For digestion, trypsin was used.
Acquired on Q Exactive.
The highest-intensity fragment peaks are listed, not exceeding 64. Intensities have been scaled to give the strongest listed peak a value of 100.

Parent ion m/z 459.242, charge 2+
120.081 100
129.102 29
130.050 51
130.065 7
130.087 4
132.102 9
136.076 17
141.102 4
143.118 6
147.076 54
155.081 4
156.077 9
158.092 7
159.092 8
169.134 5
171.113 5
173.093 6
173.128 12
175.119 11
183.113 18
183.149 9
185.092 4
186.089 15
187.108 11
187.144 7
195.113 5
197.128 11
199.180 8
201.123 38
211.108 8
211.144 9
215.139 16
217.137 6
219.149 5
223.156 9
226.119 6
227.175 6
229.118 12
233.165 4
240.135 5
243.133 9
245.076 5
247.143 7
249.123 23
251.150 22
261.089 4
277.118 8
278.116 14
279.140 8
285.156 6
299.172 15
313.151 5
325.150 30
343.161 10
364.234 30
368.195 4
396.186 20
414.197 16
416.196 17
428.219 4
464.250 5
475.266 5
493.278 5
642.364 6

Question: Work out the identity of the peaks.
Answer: 147.08 -> y1 +Q | 278.12 -> y2 +M | 229.12 -> b2 +EV | 343.16 -> b3 +N | 414.20 -> b4 +A | 130.05 -> y1-NH3 | 261.09 -> y2-NH3 | 211.11 -> b2-H2O | 325.15 -> b3-H2O | 396.19 -> b4-H2O | 201.12 -> a2 | 285.16 -> internal VNA | 299.17 -> internal NAI

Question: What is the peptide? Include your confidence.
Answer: EVNAILMQ
Confidence: 0.98

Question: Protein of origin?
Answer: 40S ribosomal protein S4 (AA0117_g1946, A0A177E256, Alternaria alternata), residues 60 to 67.

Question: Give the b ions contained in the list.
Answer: b2, b3 and b4.